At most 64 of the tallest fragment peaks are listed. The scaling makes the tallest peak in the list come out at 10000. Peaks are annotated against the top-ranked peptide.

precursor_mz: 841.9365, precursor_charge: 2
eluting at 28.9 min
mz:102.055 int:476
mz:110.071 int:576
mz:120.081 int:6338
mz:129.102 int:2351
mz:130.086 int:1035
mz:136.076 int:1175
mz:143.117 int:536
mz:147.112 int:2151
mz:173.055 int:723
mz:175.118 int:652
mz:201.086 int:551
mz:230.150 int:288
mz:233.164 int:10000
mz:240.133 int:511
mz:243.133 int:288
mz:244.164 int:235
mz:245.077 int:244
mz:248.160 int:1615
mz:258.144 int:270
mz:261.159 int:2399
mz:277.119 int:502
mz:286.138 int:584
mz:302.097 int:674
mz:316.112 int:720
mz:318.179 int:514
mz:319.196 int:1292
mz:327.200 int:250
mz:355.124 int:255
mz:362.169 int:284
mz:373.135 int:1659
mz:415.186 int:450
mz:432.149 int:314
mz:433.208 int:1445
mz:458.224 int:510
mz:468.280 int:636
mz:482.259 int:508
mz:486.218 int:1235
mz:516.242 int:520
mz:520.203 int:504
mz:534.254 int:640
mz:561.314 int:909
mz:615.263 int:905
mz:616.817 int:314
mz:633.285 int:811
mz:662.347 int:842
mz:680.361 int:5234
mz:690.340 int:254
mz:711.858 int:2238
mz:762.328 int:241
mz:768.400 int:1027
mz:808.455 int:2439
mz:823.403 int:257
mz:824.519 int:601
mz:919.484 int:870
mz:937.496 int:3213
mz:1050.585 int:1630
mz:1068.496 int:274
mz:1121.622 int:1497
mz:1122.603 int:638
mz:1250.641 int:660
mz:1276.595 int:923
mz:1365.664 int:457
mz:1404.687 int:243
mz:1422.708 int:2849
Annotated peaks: 147.11 [y1 +K]; 248.16 [y2 +T]; 319.20 [y3 +A]; 482.26 [y4 +Y]; 680.36 [y6 +PT]; 808.46 [y7 +K]; 937.50 [y8 +E]; 1050.59 [y9 +I]; 1121.62 [y10 +A]; 561.31 [y10^2+]; 1422.71 [y13 +GDE]; 711.86 [y13^2+]; 768.40 [y14^2+ +I]; 261.16 [b2 +FI]; 318.18 [b3 +G]; 433.21 [b4 +D]; 633.29 [b6 +EA]; 129.10 [y1-H2O]; 130.09 [y1-NH3]; 230.15 [y2-H2O]; 662.35 [y6-H2O]; 919.48 [y8-H2O]; 1404.69 [y13-H2O]; 233.16 [a2]; 173.06 [internal GD]; 201.09 [internal EA]; 240.13 [internal EK-H2O]; 243.13 [internal IE]; 245.08 [internal DE]; 258.14 [internal EK]; 286.14 [internal IGD]; 302.10 [internal GDE]; 316.11 [internal DEA]; 327.20 [internal KPT]; 362.17 [internal PTY]; 373.14 [internal GDEA]; 468.28 [internal IEKP]; 534.25 [internal PTYAT]; 102.06 [E immonium]; 120.08 [F immonium]; 136.08 [Y immonium]
Peptide matches:
1. FIGDEAIEKPTYATK (confidence 99%)
Elemental formula: C77H119N17O25 | Theoretical neutral mass: 1681.8563 Da | Explained intensity: 84% | Protein's organism: Homo sapiens | Observed mass: 1681.858 Da | Order not fixed by the main ion series: P10-T11

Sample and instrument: The sample originates from Homo sapiens. Fragmentation used: HCD.